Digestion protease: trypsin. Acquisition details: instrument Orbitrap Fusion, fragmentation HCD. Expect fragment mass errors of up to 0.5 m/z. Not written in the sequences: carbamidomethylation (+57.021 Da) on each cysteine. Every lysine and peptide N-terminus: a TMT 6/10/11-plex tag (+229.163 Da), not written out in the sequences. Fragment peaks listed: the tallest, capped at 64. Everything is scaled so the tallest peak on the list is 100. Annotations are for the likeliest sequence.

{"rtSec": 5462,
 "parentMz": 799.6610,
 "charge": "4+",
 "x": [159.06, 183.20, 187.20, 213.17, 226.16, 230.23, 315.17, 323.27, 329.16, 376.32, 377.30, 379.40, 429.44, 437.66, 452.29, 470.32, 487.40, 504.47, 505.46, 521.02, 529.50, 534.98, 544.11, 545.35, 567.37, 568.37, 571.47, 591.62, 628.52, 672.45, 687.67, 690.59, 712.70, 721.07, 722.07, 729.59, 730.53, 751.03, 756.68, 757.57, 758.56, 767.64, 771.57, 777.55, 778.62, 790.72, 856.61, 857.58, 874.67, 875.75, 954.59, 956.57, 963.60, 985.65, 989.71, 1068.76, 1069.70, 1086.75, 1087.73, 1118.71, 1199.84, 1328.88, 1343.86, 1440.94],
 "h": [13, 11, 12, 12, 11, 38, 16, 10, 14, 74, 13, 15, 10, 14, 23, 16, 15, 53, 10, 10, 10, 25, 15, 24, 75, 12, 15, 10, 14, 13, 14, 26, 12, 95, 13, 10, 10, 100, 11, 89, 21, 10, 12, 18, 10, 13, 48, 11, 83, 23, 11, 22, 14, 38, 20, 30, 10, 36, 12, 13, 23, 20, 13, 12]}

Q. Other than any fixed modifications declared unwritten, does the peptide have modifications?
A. No, there is none to report.

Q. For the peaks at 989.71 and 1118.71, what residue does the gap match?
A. The distance between the peaks is 129.00, which fits the residue mass of glutamate (E), 129.04.

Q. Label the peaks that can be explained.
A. y1+ 376.32; y2+ 504.47; y3+ 690.59; y4+ 777.55; y5+ 874.67; y6+ 989.71; y7+ 1118.71; y9+ 1343.86; y10+ 1440.94; y10++ 721.07; b4+ 571.47; b5+ 628.52; b7+ 856.61; b8+ 985.65; b9+ 1086.75; b9++ 544.11; b10+ 1199.84; b11+ 1328.88; b9-H2O+ 1068.76; a3+ 429.44; b6+ or b13++ 757.57; y1+ isotope 377.30; y2+ isotope 505.46; y4+ isotope 778.62; y5+ isotope 875.75; b9+ isotope 1087.73

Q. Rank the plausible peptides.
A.
1. VGANGEVETLEQGELPPQEDPSWQK [firm]

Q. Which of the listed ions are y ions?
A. y1, y2, y3, y4, y5, y6, y7, y9 and y10.

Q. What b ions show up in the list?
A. b4, b5, b7, b8, b9, b10 and b11.

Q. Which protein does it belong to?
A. Transcriptional repressor CTCF (CTCF, P49711), residues 169 to 193.

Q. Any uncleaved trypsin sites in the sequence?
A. There are none.